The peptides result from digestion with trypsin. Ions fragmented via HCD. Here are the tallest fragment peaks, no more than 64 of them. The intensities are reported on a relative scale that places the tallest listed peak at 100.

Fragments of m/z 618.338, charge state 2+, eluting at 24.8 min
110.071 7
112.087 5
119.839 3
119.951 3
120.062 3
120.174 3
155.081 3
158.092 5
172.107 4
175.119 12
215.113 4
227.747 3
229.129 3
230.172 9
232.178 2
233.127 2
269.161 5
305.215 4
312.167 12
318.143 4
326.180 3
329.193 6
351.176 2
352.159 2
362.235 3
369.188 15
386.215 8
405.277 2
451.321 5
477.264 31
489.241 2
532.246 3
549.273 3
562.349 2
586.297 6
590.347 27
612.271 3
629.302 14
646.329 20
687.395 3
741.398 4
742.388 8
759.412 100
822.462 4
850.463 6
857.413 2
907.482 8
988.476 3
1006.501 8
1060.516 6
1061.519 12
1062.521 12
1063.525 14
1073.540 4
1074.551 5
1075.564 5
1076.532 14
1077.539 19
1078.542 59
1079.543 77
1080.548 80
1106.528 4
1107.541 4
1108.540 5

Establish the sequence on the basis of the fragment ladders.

The precursor sits at m/z 618.338 with charge 2+, so the neutral mass is 1234.661 Da.

y series, read from the C-terminus, starting from water plus a proton (19.018):
y1 175.119: +156.101 = R
y3 329.193: +154.074 = a gap that may be G + P (this step gives no order)
y4 386.215: +57.022 = G
y5 549.273: +163.058 = Y
y6 646.329: +97.056 = P
y7 759.412: +113.083 = L/I
Subtract the last y ion from the whole peptide (MH+): 476.26 = a gap that may be D + G, after taking off the terminal +304.21 (this step gives no order)

b ions in order from the N-terminus, measured from a proton (1.007):
b1 362.235: +361.228 = G with the terminal +304.21
b2 477.264: +115.029 = D
b3 590.347: +113.083 = L/I
b4 687.395: +97.048 = P
b5 850.463: +163.068 = Y
b6 907.482: +57.019 = G
Remainder from the last b ion to MH+ minus water: 310.18 = residues left unassigned

So far the sequence reads [TMTpro]-GDLPYG<154.074>R, with masses in place of the unread parts. L is written for L/I.

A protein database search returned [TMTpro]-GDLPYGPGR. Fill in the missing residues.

PG accounts for the 154.074 gap (calc. 154.074).
The whole peptide comes to 1234.663 Da, against 1234.661 measured.

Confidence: confident
Peak identities: 112.09 = imm(R-NH3) | 155.08 = int GP | 158.09 = y1-NH3 | 175.12 = y1 | 215.11 = y2-NH3 | 305.22 = cleaved tag | 312.17 = y3-NH3 | 318.14 = int PYG | 329.19 = y3 | 362.24 = b1 | 369.19 = y4-NH3 | 386.22 = y4 | 477.26 = b2 | 532.25 = y5-NH3 | 549.27 = y5 | 562.35 = a3 | 590.35 = b3 | 629.30 = y6-NH3 | 646.33 = y6 | 687.40 = b4 | 742.39 = y7-NH3 | 759.41 = y7 | 822.46 = a5 | 850.46 = b5 | 857.41 = y8-NH3 | 907.48 = b6